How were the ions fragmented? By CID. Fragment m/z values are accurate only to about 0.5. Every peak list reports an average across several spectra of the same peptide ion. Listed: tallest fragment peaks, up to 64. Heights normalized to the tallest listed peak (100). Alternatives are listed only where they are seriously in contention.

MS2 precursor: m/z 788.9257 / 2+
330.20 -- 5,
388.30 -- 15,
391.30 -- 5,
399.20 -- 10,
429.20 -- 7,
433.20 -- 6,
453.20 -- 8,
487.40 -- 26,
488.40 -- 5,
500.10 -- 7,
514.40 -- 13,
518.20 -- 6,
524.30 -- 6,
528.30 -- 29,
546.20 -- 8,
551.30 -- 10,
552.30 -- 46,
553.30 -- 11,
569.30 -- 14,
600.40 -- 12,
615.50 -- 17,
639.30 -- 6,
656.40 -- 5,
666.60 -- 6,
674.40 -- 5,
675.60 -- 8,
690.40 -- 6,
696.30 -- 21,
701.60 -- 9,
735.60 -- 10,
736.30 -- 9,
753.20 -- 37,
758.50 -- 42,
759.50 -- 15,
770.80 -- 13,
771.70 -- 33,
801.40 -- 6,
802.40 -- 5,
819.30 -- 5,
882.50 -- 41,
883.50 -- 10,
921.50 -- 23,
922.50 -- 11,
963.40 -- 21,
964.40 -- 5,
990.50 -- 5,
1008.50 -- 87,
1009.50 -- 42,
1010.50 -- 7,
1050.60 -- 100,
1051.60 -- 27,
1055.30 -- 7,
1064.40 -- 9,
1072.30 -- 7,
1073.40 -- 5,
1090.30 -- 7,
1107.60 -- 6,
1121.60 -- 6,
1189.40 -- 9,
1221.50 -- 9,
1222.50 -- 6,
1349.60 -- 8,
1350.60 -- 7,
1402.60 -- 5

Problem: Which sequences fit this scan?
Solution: QVQNVSYGTIVNVR, 0.99

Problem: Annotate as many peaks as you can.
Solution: 388.30 y3+ | 453.20 b4-NH3+ | 487.40 y4+ | 488.40 y4+ iso1 | 551.30 b5-H2O+ | 552.30 b5-NH3+ | 553.30 b5-NH3+ iso1 | 569.30 b5+ | 600.40 y5+ | 639.30 b6-NH3+ | 656.40 b6+ | 675.60 y12++ | 701.60 y6+ | 758.50 y7+ | 759.50 y7+ iso1 | 801.40 b7-H2O+ | 819.30 b7+ | 921.50 y8+ | 922.50 y8+ iso1 | 990.50 y9-H2O+ | 1008.50 y9+ | 1009.50 y9+ iso1 | 1107.60 y10+ | 1349.60 y12+ | 1350.60 y12+ iso1 | 1402.60 b13+

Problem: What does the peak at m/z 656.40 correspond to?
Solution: m/z 656.40 is assigned as b6+, that is, the first 6 residues (QVQNVS), charge 1+.